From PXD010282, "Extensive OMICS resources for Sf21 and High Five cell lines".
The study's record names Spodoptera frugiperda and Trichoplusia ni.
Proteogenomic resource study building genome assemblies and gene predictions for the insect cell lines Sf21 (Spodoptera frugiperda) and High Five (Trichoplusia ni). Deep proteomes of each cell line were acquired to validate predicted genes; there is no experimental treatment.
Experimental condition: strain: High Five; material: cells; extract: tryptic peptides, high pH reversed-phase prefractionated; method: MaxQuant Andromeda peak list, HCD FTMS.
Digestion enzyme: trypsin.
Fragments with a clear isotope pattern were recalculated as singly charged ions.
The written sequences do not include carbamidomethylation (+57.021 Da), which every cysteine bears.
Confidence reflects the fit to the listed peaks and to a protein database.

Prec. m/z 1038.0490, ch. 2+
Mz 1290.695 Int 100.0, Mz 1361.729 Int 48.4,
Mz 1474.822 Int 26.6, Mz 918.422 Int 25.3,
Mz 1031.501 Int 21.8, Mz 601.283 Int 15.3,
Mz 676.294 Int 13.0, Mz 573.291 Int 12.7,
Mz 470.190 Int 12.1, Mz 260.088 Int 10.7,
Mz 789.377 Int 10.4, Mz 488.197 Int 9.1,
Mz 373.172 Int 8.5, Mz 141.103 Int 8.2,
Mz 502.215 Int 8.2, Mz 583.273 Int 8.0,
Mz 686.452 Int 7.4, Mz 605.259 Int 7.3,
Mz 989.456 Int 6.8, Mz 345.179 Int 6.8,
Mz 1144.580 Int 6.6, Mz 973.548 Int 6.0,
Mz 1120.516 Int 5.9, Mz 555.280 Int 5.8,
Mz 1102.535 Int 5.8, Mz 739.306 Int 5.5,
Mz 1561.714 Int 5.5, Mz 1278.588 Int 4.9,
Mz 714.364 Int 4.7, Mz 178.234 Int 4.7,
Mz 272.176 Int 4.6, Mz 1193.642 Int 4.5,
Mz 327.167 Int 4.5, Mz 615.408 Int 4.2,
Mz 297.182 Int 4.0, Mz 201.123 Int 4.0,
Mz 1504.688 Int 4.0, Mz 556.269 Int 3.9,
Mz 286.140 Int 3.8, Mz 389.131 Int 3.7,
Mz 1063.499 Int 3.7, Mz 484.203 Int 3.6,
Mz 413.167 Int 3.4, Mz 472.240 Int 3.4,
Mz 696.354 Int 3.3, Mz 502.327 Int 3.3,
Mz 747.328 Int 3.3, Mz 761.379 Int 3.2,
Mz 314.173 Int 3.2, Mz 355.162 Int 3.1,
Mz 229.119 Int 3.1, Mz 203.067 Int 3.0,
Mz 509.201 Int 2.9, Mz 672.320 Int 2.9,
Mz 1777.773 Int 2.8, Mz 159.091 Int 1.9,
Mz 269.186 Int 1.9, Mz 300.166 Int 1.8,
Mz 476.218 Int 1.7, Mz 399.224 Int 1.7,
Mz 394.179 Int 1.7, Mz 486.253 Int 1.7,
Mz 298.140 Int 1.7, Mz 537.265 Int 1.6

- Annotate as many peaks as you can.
  201.123 a2
203.067 int(SD)
229.119 b2
260.088 int(SDG)
286.140 int(DGI)
298.140 b3-H2O
314.173 int(EAL)
373.172 int(SDGI)
399.224 int(DGII)
413.167 b4-H2O
470.190 b5-H2O
488.197 b5
502.327 y4
573.291 a6
583.273 b6-H2O
601.283 b6
605.259 int(PGYSAE)
615.408 y5
686.452 y6
696.354 b7-H2O
714.364 b7
973.548 y9
1102.535 b11
1193.642 y11
1290.695 y12
1361.729 y13
1474.822 y14

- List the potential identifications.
  EVSDGIIAPGYSAEALEILK (near certain, 99%)

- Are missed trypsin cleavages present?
  Missed sites: 0.